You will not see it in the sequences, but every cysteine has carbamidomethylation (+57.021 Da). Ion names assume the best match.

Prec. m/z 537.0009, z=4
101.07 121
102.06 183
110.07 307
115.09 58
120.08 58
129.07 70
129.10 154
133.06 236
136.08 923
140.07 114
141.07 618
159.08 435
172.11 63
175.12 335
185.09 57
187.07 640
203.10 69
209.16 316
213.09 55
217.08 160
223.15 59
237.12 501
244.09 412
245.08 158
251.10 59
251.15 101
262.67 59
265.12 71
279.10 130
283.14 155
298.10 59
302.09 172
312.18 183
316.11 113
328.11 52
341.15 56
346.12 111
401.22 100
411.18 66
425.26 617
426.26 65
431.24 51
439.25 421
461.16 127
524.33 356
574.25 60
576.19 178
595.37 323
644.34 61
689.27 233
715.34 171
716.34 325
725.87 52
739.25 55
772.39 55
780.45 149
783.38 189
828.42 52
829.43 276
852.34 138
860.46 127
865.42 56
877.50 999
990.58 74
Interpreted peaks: y1 +R (175.12), y2 +H (312.18), y3 +L (425.26), y4 +V (524.33), y4(2+) (262.67), y5 +A (595.37), y7 +GQ (780.45), y8 +P (877.50), y8(2+) (439.25), y9 +I (990.58), y11(2+) +CH (644.34), y12(2+) +Y (725.87), y13(2+) +D (783.38), b2 +AD (187.07), b3 +E (316.11), y8-17 (860.46), b3-18 (298.10), a2 (159.08), internal-DE-28 (217.08), internal-HI-28 (223.15), internal-TY-28 (237.12), internal-DE (245.08), internal-YD-28 (251.10), internal-HI (251.15), internal-TY (265.12), internal-YD (279.10), internal-PGQ (283.14), internal-DET-18 (328.11), internal-DET (346.12), internal-CHI (411.18), internal-YCH (461.16), internal-DYCH (576.19), imm(Q) (101.07), imm(E) (102.06), imm(H) (110.07), imm(Y) (136.08)
Peptide call: ADETYDYCHIPGQAVLHR - 99%
Elemental formula: C93H137N27O30S
Matched intensity: 68%
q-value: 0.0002
Order taken from the database: A1-D2, T4-Y5, C8-H9, G12-Q13

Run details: Organism: Arabidopsis thaliana. Conditions of this sample: strain: Columbia-0; genotype: wild type. The protease here was trypsin. How were the spectra acquired? On Q Exactive HF, using HCD.